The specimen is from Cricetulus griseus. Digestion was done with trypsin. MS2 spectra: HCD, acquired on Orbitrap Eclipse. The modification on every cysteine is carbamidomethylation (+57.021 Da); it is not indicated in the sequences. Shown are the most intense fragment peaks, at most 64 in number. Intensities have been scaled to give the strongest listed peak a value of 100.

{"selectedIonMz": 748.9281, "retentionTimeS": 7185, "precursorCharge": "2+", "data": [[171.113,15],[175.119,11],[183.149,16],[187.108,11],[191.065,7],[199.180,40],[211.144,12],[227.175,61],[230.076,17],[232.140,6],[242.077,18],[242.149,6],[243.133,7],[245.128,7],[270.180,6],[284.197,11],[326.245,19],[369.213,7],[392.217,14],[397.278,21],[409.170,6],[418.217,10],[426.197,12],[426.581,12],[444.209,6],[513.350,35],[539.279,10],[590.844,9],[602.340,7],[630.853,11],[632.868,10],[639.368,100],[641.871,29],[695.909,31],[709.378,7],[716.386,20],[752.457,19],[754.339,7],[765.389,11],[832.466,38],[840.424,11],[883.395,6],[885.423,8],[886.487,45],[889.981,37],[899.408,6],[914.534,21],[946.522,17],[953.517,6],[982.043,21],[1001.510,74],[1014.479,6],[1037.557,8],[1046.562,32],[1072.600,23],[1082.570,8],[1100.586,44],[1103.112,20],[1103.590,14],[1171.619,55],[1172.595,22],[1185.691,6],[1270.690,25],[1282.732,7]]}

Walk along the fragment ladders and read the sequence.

From precursor m/z 748.9281 and charge 2+, the neutral mass comes to 1495.842 Da.

Stepping through the y ions from the C-terminus, beginning from water plus a proton (19.018):
y1 175.119: +156.101 = R
y2 232.140: +57.021 = G
y3 418.217: +186.077 = W
y5 602.340: +184.123 = a gap that may be A + L/I (this step gives no order)
y6 716.386: +114.046 = N
y8 886.487: +170.101 = a gap that may be A + V, or G + L/I (this step gives no order)
y9 1001.510: +115.023 = D
y10 1100.586: +99.076 = V
y11 1171.619: +71.033 = A
y12 1270.690: +99.071 = V
From the last y ion up to MH+: 226.16 = maybe L/I + L/I

b ions in order from the N-terminus, measured from a proton (1.007):
b2 227.175: +226.168 = maybe L/I + L/I
b3 326.245: +99.070 = V
b4 397.278: +71.033 = A

Partial sequence: (226.168 Da)VAVD(170.101 Da)N(184.123 Da)WGR.

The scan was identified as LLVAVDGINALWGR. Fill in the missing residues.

The gap of 226.168 is LL, calculated 226.168.
The gap of 170.101 is GI, calculated 170.106.
The gap of 184.123 is AL, calculated 184.121.
Peptide mass: 1495.851 Da (calculated).

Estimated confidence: firm
Matched peaks:
1001.51 y9
227.18 b2
1171.62 y11
886.49 y8
1100.59 y10
199.18 a2
1270.69 y12
397.28 b4
716.39 y6
326.25 b3
284.20 internal LVA
175.12 y1
418.22 y3
1082.57 y10-H2O
602.34 y5
232.14 y2
270.18 internal VAV